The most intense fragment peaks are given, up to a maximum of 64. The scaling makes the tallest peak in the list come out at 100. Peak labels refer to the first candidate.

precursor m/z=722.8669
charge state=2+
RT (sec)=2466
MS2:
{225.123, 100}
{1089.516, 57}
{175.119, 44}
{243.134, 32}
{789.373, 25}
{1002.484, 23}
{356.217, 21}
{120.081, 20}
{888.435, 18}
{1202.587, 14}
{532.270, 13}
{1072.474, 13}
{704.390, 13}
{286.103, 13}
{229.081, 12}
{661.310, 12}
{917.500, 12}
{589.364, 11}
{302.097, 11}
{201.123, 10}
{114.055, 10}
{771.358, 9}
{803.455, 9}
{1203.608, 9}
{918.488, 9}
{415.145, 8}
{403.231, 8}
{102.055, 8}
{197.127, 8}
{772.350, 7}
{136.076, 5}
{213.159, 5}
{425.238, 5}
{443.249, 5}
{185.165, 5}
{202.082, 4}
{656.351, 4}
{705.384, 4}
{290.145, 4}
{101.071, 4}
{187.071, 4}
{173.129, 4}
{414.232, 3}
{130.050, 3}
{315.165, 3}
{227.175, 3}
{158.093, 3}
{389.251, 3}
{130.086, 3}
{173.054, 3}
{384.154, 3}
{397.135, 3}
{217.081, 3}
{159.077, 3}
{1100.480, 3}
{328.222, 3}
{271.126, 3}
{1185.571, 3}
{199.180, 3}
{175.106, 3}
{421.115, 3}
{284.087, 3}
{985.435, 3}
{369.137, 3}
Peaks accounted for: {"101.071": "Q immonium", "102.055": "E immonium", "158.093": "y1-NH3", "173.129": "int(LS-CO)", "175.119": "y1", "185.165": "int(VL-CO)", "201.123": "int(LS)", "202.082": "int(SN)", "213.159": "int(VL)", "225.123": "b2-H2O", "243.134": "b2", "290.145": "y2", "315.165": "int(LSN)", "328.222": "a3", "356.217": "b3", "403.231": "y3", "414.232": "int(VLSN)", "425.238": "b4-H2O", "443.249": "b4", "532.270": "y4", "656.351": "b6", "661.310": "y5", "771.358": "y6-H2O", "772.350": "y6-NH3", "789.373": "y6", "888.435": "y7", "1002.484": "y8", "1072.474": "y9-NH3", "1089.516": "y9", "1185.571": "y10-NH3", "1202.587": "y10"}
Call: [+42.0106]-TVLSNVQEELDR (99%)
Mods: acetylation on the N-terminus | Precursor mass error: -0.9 ppm | Share of listed intensity explained: 70% | Bonds covered: 10 of 11 | Taxon: Homo sapiens | Precursor neutral mass: 1443.719 Da | Order not shown by the fragments: T1-V2

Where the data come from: Sample source (organism): Homo sapiens. Recorded for this sample: run type: fraction series; material: post-mortem brain tissue; clinical group: dementia; fraction: ERLIC fraction 15. The proteins were cleaved with trypsin. The experiment used HCD for fragmentation.